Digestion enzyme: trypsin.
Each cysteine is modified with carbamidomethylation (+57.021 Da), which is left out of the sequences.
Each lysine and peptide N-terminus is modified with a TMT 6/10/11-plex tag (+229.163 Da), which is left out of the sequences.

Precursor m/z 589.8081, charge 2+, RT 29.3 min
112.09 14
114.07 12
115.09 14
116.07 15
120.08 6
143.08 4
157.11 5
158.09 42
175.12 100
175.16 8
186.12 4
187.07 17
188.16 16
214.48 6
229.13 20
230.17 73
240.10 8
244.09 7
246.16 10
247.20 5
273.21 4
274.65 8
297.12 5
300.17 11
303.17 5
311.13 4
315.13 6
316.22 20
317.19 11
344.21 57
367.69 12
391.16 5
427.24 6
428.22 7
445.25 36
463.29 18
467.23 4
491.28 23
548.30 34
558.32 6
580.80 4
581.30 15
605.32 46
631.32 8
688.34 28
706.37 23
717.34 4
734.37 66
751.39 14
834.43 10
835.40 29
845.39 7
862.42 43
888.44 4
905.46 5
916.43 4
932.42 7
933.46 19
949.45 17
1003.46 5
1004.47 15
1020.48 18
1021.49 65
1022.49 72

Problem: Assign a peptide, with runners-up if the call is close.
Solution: NFGGEQAAR - 0.99

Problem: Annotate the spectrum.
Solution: y_1 175.12, y_2 246.16, y_3 317.19, y_4 445.25, y_6 631.32, y_7 688.34, y_8 835.40, b_1 344.21, b_2 491.28, b_3 548.30, b_4 605.32, b_5 734.37, b_6 862.42, b_7 933.46, y_1-H2O 157.11, y_1-NH3 158.09, y_2-NH3 229.13, y_3-NH3 300.17, y_4-H2O 427.24, y_4-NH3 428.22, b_5-NH3 717.34, b_6-NH3 845.39, b_7-NH3 916.43, a_1 316.22, a_2 463.29, a_5 706.37, a_6 834.43, a_7 905.46, prec-H2O++ 580.80, prec-NH3++ 581.30, int(AA-CO) 115.09, int(AA) 143.08, int(GE) 187.07, int(GGE) 244.09, int(GEQ-H2O) 297.12, int(GEQ) 315.13, int(FGGE) 391.16, immonium R-NH3 112.09, immonium F 120.08, whole tag 230.17